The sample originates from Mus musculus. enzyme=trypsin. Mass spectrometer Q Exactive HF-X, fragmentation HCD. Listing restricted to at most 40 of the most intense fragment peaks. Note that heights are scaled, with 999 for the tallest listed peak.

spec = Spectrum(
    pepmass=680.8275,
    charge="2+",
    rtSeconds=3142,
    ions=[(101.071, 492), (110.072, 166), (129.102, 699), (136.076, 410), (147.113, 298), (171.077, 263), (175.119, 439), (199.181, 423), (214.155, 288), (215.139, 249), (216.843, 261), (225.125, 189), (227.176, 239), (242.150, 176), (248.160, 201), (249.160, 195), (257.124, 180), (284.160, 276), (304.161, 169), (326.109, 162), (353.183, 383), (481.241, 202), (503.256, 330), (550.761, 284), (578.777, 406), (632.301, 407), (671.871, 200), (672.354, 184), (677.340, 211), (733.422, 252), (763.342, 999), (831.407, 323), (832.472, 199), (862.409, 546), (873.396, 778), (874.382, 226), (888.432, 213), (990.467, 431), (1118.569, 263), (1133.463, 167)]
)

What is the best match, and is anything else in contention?
ELQQVMEAQER
Certainty: good

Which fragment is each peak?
{"175.119": "y_1", "304.161": "y_2", "503.256": "y_4", "632.301": "y_5", "763.342": "y_6", "862.409": "y_7", "990.467": "y_8", "550.761": "y_9-H2O++", "225.125": "b_2-H2O", "353.183": "b_3-H2O", "481.241": "b_4-H2O", "215.139": "a_2", "101.071": "Imm-Q"}

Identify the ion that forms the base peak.
At m/z 763.342 the ion is y_6, which denotes the last 6 residues (MEAQER), charge 1+.

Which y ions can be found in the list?
y1, y2, y4, y5, y6, y7 and y8.